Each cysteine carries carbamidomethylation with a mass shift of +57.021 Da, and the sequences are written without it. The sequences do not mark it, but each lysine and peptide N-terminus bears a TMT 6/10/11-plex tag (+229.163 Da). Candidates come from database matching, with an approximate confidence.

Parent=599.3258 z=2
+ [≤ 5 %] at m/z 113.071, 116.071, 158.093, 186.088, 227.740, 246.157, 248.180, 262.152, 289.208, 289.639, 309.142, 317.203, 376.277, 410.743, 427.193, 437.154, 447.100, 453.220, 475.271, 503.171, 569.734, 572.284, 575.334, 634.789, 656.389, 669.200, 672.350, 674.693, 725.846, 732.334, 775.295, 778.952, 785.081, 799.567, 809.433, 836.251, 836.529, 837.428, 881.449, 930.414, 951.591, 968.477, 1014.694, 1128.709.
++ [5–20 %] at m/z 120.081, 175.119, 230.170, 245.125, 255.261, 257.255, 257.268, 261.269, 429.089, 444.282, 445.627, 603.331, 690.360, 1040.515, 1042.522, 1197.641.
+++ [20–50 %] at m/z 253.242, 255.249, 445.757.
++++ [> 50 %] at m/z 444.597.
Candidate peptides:
1. STGQSFVSR (almost certain, 99%)
Modified residues: only the fixed ones; Theoretical neutral mass: 1196.6352 Da; Intensity explained: 23%; Measured neutral mass: 1196.637 Da; Order not fixed by the main ion series: T2-G3
Ions assigned: y_1+ (175.119), y_2+ (262.152), y_8+ (881.449), b_1+ (317.203), b_3+ (475.271), b_4+ (603.331), b_5+ (690.360), b_6+ (837.428), y_1-NH3+ (158.093), y_2-NH3+ (245.125), b_5-H2O+ (672.350), a_1+ (289.208), a_4+ (575.334), a_6+ (809.433), precursor+ (1197.641), imm. F (120.081), intact tag (230.170)

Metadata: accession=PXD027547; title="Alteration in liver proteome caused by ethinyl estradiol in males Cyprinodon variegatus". The sample was sourced from Cyprinodon variegatus. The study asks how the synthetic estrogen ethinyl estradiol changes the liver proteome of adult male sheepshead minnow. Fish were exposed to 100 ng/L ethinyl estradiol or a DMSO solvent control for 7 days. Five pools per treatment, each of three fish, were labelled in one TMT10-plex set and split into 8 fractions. Conditions of this sample: run type: fraction series; material: liver; sex: male; TMT mix: 5 ethinyl estradiol 100 ng/L pools and 5 solvent control (DMSO) pools; time: 7 days exposure. The protease here was trypsin. Spectrometer: LTQ Orbitrap Elite.